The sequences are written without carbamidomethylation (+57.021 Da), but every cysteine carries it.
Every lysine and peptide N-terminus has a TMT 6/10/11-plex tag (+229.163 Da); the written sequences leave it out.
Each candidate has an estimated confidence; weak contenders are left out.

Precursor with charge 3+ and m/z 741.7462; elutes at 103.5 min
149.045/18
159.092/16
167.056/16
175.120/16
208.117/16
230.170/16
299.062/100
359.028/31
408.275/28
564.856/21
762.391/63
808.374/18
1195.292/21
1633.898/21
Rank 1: KLDLEAWFPGSQAFR, 90%
Calculated mass: 2222.2254 Da
Precursor mass error: -3.9 ppm
Intensity explained: 40%
Backbone bonds with an ion: 4 of 14
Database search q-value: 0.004
Order not shown by the fragments: K1-D3, L4-A6, W7-F8, P9-F14
Fragment annotation:
Imm-W	159.092
y1	175.120
cleaved tag	230.170
b3^2	408.275
b6^2	564.856
y7	762.391

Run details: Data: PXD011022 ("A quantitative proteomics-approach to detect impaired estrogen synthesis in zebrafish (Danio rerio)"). Organism: Danio rerio. For digestion, trypsin was used. Acquisition was done on Q Exactive.